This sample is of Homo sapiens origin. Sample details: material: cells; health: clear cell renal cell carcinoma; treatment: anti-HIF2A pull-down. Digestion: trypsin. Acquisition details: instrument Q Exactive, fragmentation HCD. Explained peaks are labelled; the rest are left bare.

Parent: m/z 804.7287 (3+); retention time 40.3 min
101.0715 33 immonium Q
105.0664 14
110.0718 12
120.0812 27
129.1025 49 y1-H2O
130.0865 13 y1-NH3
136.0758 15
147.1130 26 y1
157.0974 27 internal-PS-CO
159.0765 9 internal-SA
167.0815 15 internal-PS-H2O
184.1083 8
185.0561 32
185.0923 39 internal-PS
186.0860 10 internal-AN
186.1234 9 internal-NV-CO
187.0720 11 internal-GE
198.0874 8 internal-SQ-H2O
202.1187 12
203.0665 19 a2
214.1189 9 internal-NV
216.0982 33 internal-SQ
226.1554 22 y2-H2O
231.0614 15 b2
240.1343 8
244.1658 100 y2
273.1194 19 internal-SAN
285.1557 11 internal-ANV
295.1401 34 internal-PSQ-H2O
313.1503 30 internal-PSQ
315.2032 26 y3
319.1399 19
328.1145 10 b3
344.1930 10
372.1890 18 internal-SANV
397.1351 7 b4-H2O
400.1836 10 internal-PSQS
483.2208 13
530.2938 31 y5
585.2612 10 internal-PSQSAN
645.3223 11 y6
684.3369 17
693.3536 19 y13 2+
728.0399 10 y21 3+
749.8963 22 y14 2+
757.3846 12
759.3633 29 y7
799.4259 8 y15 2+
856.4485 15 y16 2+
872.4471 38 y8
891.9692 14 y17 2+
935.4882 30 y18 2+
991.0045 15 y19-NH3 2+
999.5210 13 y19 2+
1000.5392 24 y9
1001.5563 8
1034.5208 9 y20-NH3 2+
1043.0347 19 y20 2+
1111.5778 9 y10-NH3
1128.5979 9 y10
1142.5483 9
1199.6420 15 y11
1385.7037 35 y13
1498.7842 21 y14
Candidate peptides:
  DDPSQSANVLGEAQKLNDSQAPK, probability 99%
Modified residues: none; Elemental formula: C99H162N30O40; Calculated monoisotopic mass: 2411.1565 Da; Bond coverage: 19 of 22; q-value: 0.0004; Protein match: Immunoglobulin G-binding protein A (spa, P38507); Species: Staphylococcus aureus; Residues whose order the peaks leave open: G11-E12, S19-Q20